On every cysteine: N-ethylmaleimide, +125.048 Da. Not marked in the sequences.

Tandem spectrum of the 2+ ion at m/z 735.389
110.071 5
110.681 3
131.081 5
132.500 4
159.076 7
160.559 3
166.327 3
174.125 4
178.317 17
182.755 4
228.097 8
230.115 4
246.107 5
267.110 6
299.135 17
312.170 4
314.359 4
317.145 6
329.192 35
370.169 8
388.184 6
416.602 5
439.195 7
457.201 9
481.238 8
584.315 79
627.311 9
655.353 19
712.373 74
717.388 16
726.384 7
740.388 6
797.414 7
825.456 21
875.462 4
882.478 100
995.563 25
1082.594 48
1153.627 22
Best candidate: SASAASLGLGAPGTPGR
Certainty: 99%
Elemental formula: C61H104N20O22; Calculated monoisotopic mass: 1468.7634 Da; Backbone bonds with an ion: 11 of 16; Neutral mass: 1468.763 Da; Residues whose order the peaks leave open: S1-A2, P12-T14, P15-R17
Annotation:
329.192,y3
584.315,y6
655.353,y7
712.373,y8
825.456,y9
882.478,y10
995.563,y11
1082.594,y12
1153.627,y13
159.076,b2
246.107,b3
317.145,b4
388.184,b5
312.170,y3-NH3
228.097,b3-H2O
299.135,b4-H2O
370.169,b5-H2O
457.201,b6-H2O
627.311,b8-H2O
740.388,b9-H2O
797.414,b10-H2O
131.081,a2
726.384,precursor-H2O²⁺
230.115,int. ASA

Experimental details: Species in the dataset: Yarrowia lipolytica and Rhodotorula toruloides. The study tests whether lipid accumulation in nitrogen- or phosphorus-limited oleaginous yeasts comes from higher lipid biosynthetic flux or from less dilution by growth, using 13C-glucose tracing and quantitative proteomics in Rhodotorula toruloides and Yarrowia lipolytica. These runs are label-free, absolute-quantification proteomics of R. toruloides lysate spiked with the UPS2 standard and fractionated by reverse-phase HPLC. Proteins were subjected to digestion with trypsin. Spectra were acquired by HCD fragmentation.